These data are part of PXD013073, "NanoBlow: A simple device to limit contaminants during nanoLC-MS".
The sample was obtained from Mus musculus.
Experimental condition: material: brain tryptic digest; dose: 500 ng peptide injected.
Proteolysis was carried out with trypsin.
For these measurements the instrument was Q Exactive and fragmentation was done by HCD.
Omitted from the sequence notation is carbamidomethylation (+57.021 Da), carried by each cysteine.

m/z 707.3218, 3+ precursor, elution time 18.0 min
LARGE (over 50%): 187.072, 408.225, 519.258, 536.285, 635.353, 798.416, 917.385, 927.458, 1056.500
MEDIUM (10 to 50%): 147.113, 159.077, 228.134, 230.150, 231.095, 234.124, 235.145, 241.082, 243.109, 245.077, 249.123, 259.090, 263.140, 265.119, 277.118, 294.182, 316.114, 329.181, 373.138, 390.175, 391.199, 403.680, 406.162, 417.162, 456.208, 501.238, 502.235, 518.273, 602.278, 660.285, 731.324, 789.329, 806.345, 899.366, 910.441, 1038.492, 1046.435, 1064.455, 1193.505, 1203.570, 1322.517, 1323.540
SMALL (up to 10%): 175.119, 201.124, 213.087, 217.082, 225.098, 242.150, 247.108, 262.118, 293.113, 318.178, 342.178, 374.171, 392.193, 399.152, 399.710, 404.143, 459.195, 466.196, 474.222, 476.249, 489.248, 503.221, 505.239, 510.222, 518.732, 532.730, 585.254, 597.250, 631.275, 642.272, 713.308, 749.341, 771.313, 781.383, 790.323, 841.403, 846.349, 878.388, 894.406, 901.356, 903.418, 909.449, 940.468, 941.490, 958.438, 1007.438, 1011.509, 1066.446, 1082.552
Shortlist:
#1 ADETKDEQFEEYVQNFK (high)
Calculated monoisotopic mass: 2118.9382 Da
Matched intensity: 77%
Backbone bonds with an ion: 14 of 16
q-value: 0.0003
Protein: Amphiphysin (Amph, Q7TQF7)
Species: Mus musculus
Precursor neutral mass: 2118.944 Da
Order not shown by the fragments: A1-D2, K5-D6
Marked peaks: 147.113 y1, 294.182 y2, 408.225 y3, 536.285 y4, 635.353 y5, 318.178 y5²⁺, 798.416 y6, 399.710 y6²⁺, 927.458 y7, 1056.500 y8, 1203.570 y9, 187.072 b2, 316.114 b3, 417.162 b4, 660.285 b6, 789.329 b7, 917.385 b8, 459.195 b8²⁺, 1064.455 b9, 532.730 b9²⁺, 1193.505 b10, 597.250 b10²⁺, 391.199 y3-NH3, 518.273 y4-H2O, 519.258 y4-NH3, 781.383 y6-NH3, 909.449 y7-H2O, 1038.492 y8-H2O, 894.406 y14-NH3²⁺, 958.438 y15-H2O²⁺, 399.152 b4-H2O, 642.272 b6-H2O, 771.313 b7-H2O, 1046.435 b9-H2O, 159.077 a2, 217.082 DE-CO internal, 228.134 VQ internal, 230.150 TK internal, 234.124 NF-CO internal, 235.145 YV-CO internal, 241.082 EE-H2O internal, 243.109 QN internal, 245.077 DE internal, 249.123 FE-CO internal, 259.090 EE internal, 262.118 NF internal, 263.140 YV internal, 265.119 EY-CO internal, 277.118 FE internal, 293.113 EY internal, 342.178 VQN internal, 373.138 DEQ internal, 390.175 QNF internal, 406.162 FEE internal, 474.222 DETK internal, 489.248 VQNF internal, 505.239 YVQN internal